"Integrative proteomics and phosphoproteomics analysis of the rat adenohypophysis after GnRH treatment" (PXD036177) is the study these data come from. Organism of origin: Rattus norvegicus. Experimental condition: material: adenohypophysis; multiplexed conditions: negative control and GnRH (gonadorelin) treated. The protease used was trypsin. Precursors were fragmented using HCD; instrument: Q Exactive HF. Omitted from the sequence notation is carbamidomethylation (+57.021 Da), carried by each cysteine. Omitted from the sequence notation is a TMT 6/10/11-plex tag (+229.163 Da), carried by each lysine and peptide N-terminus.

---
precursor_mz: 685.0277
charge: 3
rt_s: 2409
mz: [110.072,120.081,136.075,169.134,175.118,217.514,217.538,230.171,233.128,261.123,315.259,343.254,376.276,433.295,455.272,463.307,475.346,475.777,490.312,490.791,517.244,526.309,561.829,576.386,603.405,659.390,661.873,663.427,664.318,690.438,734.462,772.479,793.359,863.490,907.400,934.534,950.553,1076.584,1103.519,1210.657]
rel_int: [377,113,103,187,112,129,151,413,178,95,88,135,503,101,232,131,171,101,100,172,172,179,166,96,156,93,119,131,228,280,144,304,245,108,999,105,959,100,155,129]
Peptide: DGDFENPVPYSGAVK
Match confidence: 99%
Modifications: only the fixed ones
Calculated mass: 2052.0570 Da
Precursor error: +2.1 ppm
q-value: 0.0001
Protein: Endoplasmic reticulum resident protein 29 (Erp29, P52555)
Protein's organism: Rattus norvegicus
Measured neutral mass: 2052.061 Da
Annotated peaks: 907.400 = b6; 950.553 = y7; 376.276 = y1; 230.171 = whole tag; 690.438 = y5; 793.359 = b5; 664.318 = b4; 233.128 = PY-CO internal; 517.244 = b3; 475.346 = y2; 603.405 = y4; 1103.519 = b8; 120.081 = Imm-F; 136.075 = Imm-Y; 475.777 = y7 2+; 261.123 = PY internal